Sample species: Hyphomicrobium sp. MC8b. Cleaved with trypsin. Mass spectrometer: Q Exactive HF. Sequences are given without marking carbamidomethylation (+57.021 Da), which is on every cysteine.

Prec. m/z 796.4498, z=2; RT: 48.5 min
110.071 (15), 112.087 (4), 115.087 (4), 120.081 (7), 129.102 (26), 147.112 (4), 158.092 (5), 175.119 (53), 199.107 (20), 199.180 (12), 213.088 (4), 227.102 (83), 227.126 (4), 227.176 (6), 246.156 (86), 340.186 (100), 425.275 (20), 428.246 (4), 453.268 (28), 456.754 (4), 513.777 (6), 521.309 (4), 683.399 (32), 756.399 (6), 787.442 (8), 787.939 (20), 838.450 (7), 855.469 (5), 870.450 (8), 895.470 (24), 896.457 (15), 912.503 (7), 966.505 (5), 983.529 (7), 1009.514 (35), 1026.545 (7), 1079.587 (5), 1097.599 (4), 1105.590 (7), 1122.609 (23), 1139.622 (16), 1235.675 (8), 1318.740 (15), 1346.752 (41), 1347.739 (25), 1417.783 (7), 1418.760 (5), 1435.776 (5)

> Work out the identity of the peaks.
{"112.087": "imm R-NH3", "158.092": "y1-NH3", "175.119": "y1", "199.107": "a2", "199.180": "int LI-CO", "227.102": "b2", "227.176": "int LI", "246.156": "y2", "340.186": "b3", "425.275": "a4", "428.246": "y8++", "453.268": "b4", "456.754": "y9++", "513.777": "y10++", "683.399": "y13++", "787.442": "parent-H2O++", "787.939": "parent-NH3++", "838.450": "y8-NH3", "855.469": "y8", "895.470": "y9-NH3", "912.503": "y9", "1009.514": "y10-NH3", "1026.545": "y10", "1122.609": "y11-NH3", "1139.622": "y11", "1235.675": "y12-NH3", "1318.740": "a13", "1346.752": "b13", "1417.783": "b14"}

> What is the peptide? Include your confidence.
PELIINGPGGRLEAR
Estimated probability: 0.99

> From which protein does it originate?
Xaa-Pro dipeptidyl-peptidase-like domain-containing protein (SAMN04488557_0940, A0A1I7N0H1, Hyphomicrobium facile), residues 2 to 16; it is shared, with other genes numbering 1.

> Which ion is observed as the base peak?
Peak m/z 340.186 -> b3: the first 3 residues (PEL), charge 1+.

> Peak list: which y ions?
y1, y2, y8, y9, y10, y11 and y13.

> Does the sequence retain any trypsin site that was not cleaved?
1 found, after R11.